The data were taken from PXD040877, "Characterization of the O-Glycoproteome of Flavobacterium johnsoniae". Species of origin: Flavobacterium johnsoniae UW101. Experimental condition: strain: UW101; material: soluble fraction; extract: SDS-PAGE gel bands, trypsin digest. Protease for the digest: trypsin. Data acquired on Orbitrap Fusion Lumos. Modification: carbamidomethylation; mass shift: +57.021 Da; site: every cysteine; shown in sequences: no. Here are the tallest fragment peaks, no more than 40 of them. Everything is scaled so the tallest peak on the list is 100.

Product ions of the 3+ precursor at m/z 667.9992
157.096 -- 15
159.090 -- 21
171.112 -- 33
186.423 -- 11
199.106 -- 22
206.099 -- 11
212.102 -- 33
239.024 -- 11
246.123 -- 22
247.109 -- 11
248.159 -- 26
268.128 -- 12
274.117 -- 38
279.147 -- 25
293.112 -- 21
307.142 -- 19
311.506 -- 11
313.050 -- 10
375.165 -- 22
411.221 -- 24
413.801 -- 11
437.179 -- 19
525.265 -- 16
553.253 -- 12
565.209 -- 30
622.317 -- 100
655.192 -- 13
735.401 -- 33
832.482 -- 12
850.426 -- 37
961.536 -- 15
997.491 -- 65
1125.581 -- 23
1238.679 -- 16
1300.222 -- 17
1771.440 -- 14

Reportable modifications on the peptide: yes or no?
No, none.

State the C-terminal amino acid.
Lysine, symbol K.

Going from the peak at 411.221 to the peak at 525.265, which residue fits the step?
gap=114.044; residue=asparagine (N); residue mass=114.043

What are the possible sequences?
TPSWYELKFDLPNYTK
ID confidence: confident

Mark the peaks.
y5 622.32
y8 997.49
int SW 274.12
y7 850.43
a2 171.11
int PN 212.10
y6 735.40
y2 248.16
y3 411.22
y9 1125.58
int PNY 375.17
b2 199.11
int SW-CO 246.12
immonium W 159.09
int YE 293.11
int SWY 437.18
y10 1238.68
y4 525.27
b3-H2O 268.13